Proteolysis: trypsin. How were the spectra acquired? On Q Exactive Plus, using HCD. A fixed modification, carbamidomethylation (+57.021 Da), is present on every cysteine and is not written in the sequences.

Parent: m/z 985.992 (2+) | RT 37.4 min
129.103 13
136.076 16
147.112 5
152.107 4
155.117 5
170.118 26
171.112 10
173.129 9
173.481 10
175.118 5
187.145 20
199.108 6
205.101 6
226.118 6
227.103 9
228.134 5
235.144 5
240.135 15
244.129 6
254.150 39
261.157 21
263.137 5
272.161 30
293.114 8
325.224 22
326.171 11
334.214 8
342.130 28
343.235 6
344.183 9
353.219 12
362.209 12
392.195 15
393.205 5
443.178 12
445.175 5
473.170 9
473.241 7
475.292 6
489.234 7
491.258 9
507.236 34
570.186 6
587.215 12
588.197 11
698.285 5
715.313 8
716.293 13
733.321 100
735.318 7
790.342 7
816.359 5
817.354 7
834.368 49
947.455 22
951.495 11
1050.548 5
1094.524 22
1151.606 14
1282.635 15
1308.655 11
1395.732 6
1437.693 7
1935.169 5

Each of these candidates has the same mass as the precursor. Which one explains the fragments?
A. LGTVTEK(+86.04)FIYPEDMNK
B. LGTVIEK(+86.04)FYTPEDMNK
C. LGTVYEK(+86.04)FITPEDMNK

Option C, LGTVYEK(+86.04)FITPEDMNK.

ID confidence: 90%
Matched peaks: y(1)-H2O = 129.103, Imm-Y = 136.076, y(1) = 147.112, b(2) = 171.112, int. TP = 199.108, int. PE = 227.103, int. VY-CO = 235.144, y(2)-NH3 = 244.129, b(3)-H2O = 254.150, y(2) = 261.157, int. VY = 263.137, b(3) = 272.161, int. YE = 293.114, int. EK(+86.04)-H2O = 326.171, int. K(+86.04)F-CO = 334.214, int. PED = 342.130, int. EK(+86.04) = 344.183, b(4)-H2O = 353.219, int. K(+86.04)F = 362.209, y(3) = 392.195, int. TPED = 443.178, int. PEDM = 473.170, int. K(+86.04)FI = 475.292, int. PEDMN = 587.215, y(6)-H2O = 715.313, y(6)-NH3 = 716.293, y(6) = 733.321, y(7)-H2O = 816.359, y(7) = 834.368, y(8) = 947.455, y(9) = 1094.524, y(10) = 1308.655, y(11) = 1437.693